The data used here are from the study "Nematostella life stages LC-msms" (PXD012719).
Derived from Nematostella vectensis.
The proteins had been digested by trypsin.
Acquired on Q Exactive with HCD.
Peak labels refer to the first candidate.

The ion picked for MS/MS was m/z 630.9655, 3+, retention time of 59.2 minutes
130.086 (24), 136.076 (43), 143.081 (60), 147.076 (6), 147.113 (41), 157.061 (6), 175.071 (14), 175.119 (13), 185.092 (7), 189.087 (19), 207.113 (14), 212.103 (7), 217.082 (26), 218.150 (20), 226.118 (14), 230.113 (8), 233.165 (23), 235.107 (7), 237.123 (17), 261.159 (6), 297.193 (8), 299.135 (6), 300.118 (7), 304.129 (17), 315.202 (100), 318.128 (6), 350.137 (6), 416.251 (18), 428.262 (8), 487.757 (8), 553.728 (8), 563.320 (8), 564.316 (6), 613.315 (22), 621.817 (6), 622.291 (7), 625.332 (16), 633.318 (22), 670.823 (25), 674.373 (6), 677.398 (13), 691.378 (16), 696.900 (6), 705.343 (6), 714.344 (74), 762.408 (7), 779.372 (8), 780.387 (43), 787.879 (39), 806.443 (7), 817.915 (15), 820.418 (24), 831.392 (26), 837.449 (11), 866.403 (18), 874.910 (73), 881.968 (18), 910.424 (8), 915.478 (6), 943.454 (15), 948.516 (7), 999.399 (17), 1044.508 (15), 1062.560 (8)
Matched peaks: {"147.113": "y1 +K", "218.150": "y2 +A", "315.202": "y3 +P", "416.251": "y4 +T", "563.320": "y5 +F", "691.378": "y6 +Q", "820.418": "y7 +E", "948.516": "y8 +K", "1062.560": "y9 +N", "613.315": "y10++ +Y", "670.823": "y11++ +D", "714.344": "y12++ +S", "787.879": "y13++ +F", "831.392": "y14++ +S", "874.910": "y15++ +S", "910.424": "y16++ +A", "143.081": "b2 +AA", "230.113": "b3 +S", "130.086": "y1-NH3", "297.193": "y3-H2O", "705.343": "y12-H2O++", "779.372": "y13-NH3++", "866.403": "y15-NH3++", "212.103": "b3-H2O", "299.135": "b4-H2O", "147.076": "SS-CO internal", "157.061": "SS-H2O internal", "175.071": "SS internal", "207.113": "SF-CO internal", "235.107": "SF internal", "350.137": "FSD internal", "136.076": "Imm-Y"}
Candidate: AASSFSDYNKEQFTPAK
Assignment confidence: 99%
Modifications: none; Calculated monoisotopic mass: 1889.8796 Da; Mass error: -2.6 ppm; Explained intensity: 64%; Cleavages seen: 16 of 16; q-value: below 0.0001; Measured neutral mass: 1889.875 Da; Order taken from the database: none